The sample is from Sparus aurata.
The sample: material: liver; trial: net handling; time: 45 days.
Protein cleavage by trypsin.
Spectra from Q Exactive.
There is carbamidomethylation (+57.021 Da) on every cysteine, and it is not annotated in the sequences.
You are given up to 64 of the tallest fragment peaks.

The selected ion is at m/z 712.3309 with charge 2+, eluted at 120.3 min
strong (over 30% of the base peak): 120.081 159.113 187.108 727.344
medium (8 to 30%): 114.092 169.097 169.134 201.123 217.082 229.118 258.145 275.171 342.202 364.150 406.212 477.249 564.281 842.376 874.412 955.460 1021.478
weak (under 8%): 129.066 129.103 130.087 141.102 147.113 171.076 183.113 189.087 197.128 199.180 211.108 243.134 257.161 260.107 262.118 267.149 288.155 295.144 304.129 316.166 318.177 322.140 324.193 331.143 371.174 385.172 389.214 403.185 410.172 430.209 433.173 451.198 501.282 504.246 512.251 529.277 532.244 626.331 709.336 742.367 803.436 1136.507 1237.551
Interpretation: SVTDFFYSAMQK
Match probability: 99%
Mods: none
Elemental formula: C65H94N14O20S
Calculated mass: 1422.6490 Da
Precursor mass error: -1.2 ppm
Share of listed intensity explained: 76%
Bonds covered: 10 of 11
Source protein: Cytochrome P450 3A (LOC115579252, A0A671TVE8)
Residues: 244-255
Protein's organism: Sparus aurata
Labelled peaks:
m/z 147.113: y1
m/z 275.171: y2
m/z 406.212: y3
m/z 477.249: y4
m/z 564.281: y5
m/z 727.344: y6
m/z 874.412: y7
m/z 1021.478: y8
m/z 1136.507: y9
m/z 1237.551: y10
m/z 187.108: b2
m/z 288.155: b3
m/z 403.185: b4
m/z 129.103: y1-H2O
m/z 130.087: y1-NH3
m/z 257.161: y2-H2O
m/z 258.145: y2-NH3
m/z 709.336: y6-H2O
m/z 169.097: b2-H2O
m/z 385.172: b4-H2O
m/z 532.244: b5-H2O
m/z 842.376: b7-H2O
m/z 159.113: a2
m/z 183.113: int(VT-H2O)
m/z 189.087: int(TD-CO)
m/z 201.123: int(VT)
m/z 217.082: int(TD)
m/z 260.107: int(MQ)
m/z 267.149: int(FF-CO)
m/z 295.144: int(FF)
m/z 304.129: int(YSA-H2O)
m/z 322.140: int(YSA)
m/z 331.143: int(AMQ)
m/z 364.150: int(TDF)
m/z 410.172: int(DFF)
m/z 120.081: immonium F